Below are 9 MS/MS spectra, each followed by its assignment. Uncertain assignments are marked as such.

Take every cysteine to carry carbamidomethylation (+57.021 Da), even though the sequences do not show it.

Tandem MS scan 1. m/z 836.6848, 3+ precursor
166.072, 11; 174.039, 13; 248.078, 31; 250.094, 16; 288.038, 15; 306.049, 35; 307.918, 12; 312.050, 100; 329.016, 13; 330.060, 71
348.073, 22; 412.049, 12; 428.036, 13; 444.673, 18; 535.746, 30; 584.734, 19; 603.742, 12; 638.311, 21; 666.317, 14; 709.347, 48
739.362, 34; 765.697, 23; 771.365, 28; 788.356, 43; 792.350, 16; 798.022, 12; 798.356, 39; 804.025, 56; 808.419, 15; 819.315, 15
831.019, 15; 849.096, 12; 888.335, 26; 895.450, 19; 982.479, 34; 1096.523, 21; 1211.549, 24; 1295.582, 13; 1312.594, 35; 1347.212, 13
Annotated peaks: -
Assignment: unknown

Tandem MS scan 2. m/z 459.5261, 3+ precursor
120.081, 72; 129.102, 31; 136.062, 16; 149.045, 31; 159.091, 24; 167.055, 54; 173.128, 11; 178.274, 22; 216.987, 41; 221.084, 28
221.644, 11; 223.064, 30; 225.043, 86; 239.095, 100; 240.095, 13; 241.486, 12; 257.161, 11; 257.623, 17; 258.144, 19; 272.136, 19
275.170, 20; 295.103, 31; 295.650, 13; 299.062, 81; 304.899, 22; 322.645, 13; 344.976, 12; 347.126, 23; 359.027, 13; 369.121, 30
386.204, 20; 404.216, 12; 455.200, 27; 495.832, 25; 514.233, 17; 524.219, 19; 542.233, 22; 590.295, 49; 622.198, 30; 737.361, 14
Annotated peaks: F immonium at 120.081, y1-H2O at 129.102, W immonium at 159.091, y2-H2O at 257.161, y2-NH3 at 258.144, b2 at 272.136, y2 at 275.170, y4++ at 295.650, y3-H2O at 386.204, y3 at 404.216, b4-H3PO4 at 455.200, b5-H3PO4 at 542.233, y4 at 590.295, b5-H2O at 622.198, y5 at 737.361
Assignment: RDS[Phospho]NSFWEQK
Match confidence: 0.95

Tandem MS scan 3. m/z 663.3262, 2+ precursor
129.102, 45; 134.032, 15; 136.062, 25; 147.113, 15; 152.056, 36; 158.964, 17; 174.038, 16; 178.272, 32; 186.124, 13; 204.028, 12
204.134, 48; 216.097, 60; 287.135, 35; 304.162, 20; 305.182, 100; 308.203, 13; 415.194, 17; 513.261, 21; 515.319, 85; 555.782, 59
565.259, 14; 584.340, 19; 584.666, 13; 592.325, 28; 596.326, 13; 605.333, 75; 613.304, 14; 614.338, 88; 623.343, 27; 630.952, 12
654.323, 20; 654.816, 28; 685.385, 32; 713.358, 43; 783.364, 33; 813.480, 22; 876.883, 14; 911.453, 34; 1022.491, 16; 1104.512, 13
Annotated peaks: y1-H2O at 129.102, y1 at 147.113, y2-H2O at 186.124, y2 at 204.134, b2 at 216.097, b3 at 287.135, y3 at 305.182, b4 at 415.194, y5 at 515.319, y10++ at 555.782, y6-H3PO4 at 584.340, prec-H3PO4++ at 614.338, prec-H2O++ at 654.323, prec-NH3++ at 654.816, y7-H3PO4 at 685.385, b7-H3PO4 at 713.358, y7 at 783.364, y8-H3PO4 at 813.480, y8 at 911.453, y9-NH3 at 1022.491, b10-H2O at 1104.512
Assignment: TNAQKTS[Phospho]PITGK
Match confidence: 0.95

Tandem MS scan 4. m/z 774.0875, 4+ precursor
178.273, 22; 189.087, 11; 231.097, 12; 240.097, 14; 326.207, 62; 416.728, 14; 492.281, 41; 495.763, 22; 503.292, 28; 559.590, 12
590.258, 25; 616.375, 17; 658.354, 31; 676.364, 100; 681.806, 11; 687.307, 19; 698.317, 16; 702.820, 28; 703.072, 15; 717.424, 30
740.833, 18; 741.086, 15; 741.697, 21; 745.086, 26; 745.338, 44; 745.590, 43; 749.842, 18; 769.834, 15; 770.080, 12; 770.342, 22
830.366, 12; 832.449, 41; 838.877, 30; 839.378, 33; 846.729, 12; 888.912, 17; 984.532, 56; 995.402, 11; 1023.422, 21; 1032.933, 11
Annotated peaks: -
Assignment: unassigned

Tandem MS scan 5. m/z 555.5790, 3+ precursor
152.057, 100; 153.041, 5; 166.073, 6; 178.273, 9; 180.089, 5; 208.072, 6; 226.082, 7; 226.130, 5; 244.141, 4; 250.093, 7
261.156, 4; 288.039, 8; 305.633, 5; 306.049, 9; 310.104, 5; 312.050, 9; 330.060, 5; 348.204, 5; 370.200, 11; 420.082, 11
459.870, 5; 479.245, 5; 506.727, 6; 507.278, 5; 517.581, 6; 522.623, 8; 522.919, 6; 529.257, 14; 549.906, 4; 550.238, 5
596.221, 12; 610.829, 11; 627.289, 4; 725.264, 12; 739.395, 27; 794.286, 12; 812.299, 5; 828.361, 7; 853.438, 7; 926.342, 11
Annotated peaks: b2-H3PO4 at 226.130, y2 at 261.156, PLH internal at 348.204, y6++ at 370.200, PLHM internal at 479.245, prec-H3PO4+++ at 522.919, y4 at 529.257, prec-NH3+++ at 549.906, prec-NH3+++ iso1 at 550.238, b5 at 596.221, b6-H3PO4 at 627.289, b6 at 725.264, y6 at 739.395, b7-H2O at 794.286, b7 at 812.299, b8-H3PO4 at 828.361, y7 at 853.438, b8 at 926.342
Assignment: RS[Phospho]SANESNPLHMNK
Match confidence: 0.55
Close rivals: RSS[Phospho]ANESNPLHMNK (confidence 0.40)
Same sequence; the site is what is uncertain.

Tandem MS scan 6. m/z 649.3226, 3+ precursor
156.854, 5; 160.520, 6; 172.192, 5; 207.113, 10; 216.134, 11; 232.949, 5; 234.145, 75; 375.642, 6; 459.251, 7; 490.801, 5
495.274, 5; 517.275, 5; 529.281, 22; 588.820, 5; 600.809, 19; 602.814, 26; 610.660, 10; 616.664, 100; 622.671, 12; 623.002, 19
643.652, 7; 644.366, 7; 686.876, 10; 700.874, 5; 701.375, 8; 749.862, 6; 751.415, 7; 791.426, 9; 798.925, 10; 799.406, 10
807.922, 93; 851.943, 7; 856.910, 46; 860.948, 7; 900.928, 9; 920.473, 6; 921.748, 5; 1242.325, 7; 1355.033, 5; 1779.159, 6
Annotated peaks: -
Assignment: unidentified

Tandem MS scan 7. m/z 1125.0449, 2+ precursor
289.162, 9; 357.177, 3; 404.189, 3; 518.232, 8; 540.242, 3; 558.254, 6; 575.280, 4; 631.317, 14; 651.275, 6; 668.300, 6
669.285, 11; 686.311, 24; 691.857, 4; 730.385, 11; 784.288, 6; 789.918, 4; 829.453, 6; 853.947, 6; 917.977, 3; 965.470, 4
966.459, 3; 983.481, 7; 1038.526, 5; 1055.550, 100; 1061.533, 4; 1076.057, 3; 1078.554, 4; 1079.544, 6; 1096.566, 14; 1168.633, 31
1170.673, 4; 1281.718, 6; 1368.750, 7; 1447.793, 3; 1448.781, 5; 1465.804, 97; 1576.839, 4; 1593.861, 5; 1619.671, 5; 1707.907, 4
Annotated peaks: y2 at 289.162, b4-H3PO4 at 357.177, y3 at 404.189, y4 at 518.232, b6-H3PO4 at 558.254, y5 at 631.317, b7-H3PO4 at 686.311, y6 at 730.385, b7 at 784.288, y7 at 829.453, b10-H3PO4 at 983.481, y9-NH3 at 1038.526, y9 at 1055.550, prec-H3PO4++ at 1076.057, b11-H3PO4 at 1096.566, y10 at 1168.633, y11 at 1281.718, y12 at 1368.750, y13-H2O at 1447.793, y13-NH3 at 1448.781, y13 at 1465.804, y14-NH3 at 1576.839, y14 at 1593.861, y15 at 1707.907
Assignment: S[Phospho]LSSSNQPSLLPEVVLNDNR
Match confidence: 0.35
Close rivals: SLSS[Phospho]SNQPSLLPEVVLNDNR (confidence 0.30); SLS[Phospho]SSNQPSLLPEVVLNDNR (confidence 0.30); SLSSS[Phospho]NQPSLLPEVVLNDNR (confidence 0.10)
Same sequence; the site is what is uncertain.

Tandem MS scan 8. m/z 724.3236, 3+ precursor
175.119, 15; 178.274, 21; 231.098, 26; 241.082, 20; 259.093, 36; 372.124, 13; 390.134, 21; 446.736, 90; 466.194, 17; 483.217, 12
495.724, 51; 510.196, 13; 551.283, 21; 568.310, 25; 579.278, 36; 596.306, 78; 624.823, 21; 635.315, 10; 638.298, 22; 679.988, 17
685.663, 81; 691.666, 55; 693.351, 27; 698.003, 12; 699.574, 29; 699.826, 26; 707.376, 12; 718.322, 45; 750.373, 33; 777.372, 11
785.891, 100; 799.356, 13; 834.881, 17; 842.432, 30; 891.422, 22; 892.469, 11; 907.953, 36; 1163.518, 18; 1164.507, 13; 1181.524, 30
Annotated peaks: y1 at 175.119, a2 at 231.098, b2-H2O at 241.082, b2 at 259.093, b3-H2O at 372.124, b3 at 390.134, y7-H3PO4++ at 446.736, y7++ at 495.724, y10-H3PO4++ at 624.823, y5-H3PO4 at 635.315, y15+++ at 638.298, prec-H3PO4+++ at 691.666, y11-H3PO4++ at 693.351, prec-H2O+++ at 718.322, y12-H3PO4++ at 750.373, y13-H3PO4++ at 785.891, y12++ at 799.356, y13++ at 834.881, y14-H3PO4++ at 842.432, y14++ at 891.422, y7-H3PO4 at 892.469, y15-H3PO4++ at 907.953, b10-H2O at 1163.518, b10-NH3 at 1164.507, b10 at 1181.524
Assignment: EEMLANHQLDTRYS[Phospho]VER
Match confidence: 0.80
Close rivals: EEMLANHQLDT[Phospho]RYSVER (confidence 0.20)
Same sequence; the site is what is uncertain.

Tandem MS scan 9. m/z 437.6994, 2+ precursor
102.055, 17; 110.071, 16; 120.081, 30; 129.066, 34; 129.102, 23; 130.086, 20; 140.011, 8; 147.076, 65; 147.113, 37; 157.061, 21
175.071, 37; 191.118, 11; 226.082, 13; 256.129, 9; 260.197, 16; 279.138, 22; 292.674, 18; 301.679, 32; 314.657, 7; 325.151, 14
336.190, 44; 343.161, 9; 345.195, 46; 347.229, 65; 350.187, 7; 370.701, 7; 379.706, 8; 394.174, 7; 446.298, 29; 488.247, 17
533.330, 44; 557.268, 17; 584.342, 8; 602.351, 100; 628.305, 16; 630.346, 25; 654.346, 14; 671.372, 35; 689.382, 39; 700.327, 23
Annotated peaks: y1-H2O at 129.102, y1-NH3 at 130.086, a2 at 147.076, y1 at 147.113, b2-H2O at 157.061, b2 at 175.071, y2 at 260.197, y6-H3PO4++ at 301.679, y7-H3PO4++ at 345.195, y3 at 347.229, y4 at 446.298, y5 at 533.330, y6-H3PO4 at 602.351, y7-H3PO4 at 689.382, y6 at 700.327
Assignment: SSS[Phospho]SVSLK
Match confidence: 0.85
Close rivals: SSSS[Phospho]VSLK (confidence 0.15)
Same sequence; the site is what is uncertain.

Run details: Species in the dataset: Saccharomyces cerevisiae and Homo sapiens. Note that the instrument was Orbitrap Fusion Lumos.